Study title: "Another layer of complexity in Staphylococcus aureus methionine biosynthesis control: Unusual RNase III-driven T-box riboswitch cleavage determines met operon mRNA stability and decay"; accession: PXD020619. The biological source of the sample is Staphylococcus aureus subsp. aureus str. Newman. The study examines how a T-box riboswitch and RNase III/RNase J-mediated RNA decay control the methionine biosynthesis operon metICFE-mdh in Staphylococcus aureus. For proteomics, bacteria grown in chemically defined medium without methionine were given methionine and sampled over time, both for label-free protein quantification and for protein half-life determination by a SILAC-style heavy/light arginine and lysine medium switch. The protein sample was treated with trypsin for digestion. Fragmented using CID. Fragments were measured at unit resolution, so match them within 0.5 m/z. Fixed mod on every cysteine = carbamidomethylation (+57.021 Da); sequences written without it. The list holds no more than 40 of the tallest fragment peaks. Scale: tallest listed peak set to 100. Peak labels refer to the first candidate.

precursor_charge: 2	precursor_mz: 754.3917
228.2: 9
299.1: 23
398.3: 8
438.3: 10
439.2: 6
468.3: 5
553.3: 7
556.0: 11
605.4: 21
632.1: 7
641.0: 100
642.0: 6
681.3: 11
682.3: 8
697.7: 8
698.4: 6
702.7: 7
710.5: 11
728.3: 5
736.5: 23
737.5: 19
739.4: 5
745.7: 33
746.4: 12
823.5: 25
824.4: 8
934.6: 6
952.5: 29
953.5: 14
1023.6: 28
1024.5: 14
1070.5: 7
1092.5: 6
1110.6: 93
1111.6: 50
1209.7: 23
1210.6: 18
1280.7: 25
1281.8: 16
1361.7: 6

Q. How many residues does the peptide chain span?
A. 14 residues in total.

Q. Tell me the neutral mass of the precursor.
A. Applying (m/z − 1.00728) × 2 yields 1506.769 Da.

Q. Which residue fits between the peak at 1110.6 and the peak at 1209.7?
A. The separation is 99.1, consistent with valine (V) at residue mass 99.1.

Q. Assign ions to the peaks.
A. y3 at 438.3 | y4 at 553.3 | y5 at 681.3 | y7 at 823.5 | y8 at 952.5 | y9 at 1023.6 | y10 at 1110.6 | y10^2 at 556.0 | y11 at 1209.7 | y11^2 at 605.4 | y12 at 1280.7 | y12^2 at 641.0 | b2 at 228.2 | b3 at 299.1 | b4 at 398.3 | b11 at 1070.5 | b13 at 1361.7 | y8-H2O at 934.6 | y10-H2O at 1092.5 | b5-NH3 at 468.3 | b8-NH3 at 739.4 | prec-H2O^2 at 745.7 | y7+i at 824.4 | y8+i at 953.5 | y9+i at 1024.5 | y10+i at 1111.6 | y11+i at 1210.6 | y12+i at 1281.8

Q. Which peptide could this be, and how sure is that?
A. NIAVSAEAAQDYKK (99%)